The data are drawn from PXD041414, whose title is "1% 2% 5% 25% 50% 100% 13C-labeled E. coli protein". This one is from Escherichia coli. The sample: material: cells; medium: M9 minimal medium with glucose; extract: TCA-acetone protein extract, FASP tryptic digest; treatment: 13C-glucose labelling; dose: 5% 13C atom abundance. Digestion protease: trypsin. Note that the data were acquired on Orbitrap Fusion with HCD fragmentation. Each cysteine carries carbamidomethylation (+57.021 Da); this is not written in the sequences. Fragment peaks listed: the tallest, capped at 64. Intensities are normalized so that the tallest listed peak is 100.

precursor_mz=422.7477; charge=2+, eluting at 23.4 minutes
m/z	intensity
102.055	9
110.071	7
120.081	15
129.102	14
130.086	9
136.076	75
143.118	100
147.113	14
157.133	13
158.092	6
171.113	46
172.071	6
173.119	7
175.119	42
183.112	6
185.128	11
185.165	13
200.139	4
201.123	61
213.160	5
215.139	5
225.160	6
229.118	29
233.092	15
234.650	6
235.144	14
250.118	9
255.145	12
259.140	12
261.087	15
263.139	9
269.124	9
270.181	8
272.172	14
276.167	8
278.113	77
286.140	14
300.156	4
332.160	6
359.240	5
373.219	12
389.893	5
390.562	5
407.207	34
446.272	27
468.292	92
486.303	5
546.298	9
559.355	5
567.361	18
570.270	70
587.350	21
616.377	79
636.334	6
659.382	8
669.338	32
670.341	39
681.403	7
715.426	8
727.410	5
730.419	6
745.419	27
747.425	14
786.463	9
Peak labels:
ion	m/z
y1 +R	175.119
y3 +AL	359.240
y4 +S	446.272
y5 +I	559.355
y6 +G	616.377
y7 +E	745.419
b2 +VE	229.118
b3 +G	286.140
y1-NH3	158.092
y7-H2O	727.410
a2	201.123
int EGI	300.156
imm E	102.055
Best match: VEGISALR, 99%
Mods: none; Chemical formula: C36H65N11O12; Calculated monoisotopic mass: 843.4814 Da; Share of listed intensity explained: 24%; Bonds covered: 6 of 7; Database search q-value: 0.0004; Protein: DNA gyrase subunit A (gyrA, P0AES4); Measured neutral mass: 843.481 Da